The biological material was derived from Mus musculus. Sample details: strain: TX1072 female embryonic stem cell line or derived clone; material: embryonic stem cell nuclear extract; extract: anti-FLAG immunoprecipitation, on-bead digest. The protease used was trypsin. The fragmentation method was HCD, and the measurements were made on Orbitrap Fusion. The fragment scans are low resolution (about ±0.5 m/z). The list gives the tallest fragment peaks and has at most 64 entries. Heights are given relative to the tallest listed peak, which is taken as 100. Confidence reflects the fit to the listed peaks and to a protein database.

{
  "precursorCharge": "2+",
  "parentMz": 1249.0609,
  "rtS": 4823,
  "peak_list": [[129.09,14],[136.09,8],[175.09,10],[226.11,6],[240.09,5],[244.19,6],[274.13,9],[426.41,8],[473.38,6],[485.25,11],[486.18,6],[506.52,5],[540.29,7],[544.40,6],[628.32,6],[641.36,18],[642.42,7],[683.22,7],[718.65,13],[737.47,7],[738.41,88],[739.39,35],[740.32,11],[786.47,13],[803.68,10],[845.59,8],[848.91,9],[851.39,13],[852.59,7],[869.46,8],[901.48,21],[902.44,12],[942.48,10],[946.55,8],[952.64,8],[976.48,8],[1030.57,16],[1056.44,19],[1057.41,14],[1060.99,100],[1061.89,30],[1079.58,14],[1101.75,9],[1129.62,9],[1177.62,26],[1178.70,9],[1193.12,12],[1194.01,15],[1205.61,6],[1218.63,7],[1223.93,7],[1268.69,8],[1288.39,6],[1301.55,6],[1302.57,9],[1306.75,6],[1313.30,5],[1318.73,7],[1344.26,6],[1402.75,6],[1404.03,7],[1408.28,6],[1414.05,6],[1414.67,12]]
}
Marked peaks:
y(6) 544.40
y(7) 641.36
y(8) 738.41
y(9) 901.48
y(10) 1030.57
y(11) 1177.62
b(3) 274.13
b(9) 946.55
b(13)-H2O 1302.57
a(2) or y(1) 175.09
Imm-Y 136.09
y(7) isotope 642.42
y(8) isotope 739.39
y(9) isotope 902.44
y(11) isotope 1178.70
What it could be:
1. DSAYSSFSTSSSIFEYPPPGGSAR [90%]
PTMs: none | Molecular formula: C110H157N27O40 | Theoretical neutral mass: 2496.1081 Da | Precursor mass error: -0.3 ppm | Intensity explained: 34% | Backbone bonds with an ion: 8 of 23 | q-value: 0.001 | Protein: Protein Shroom3 (Shroom3, Q9QXN0) | Protein positions: 257-280 | Taxon: Mus musculus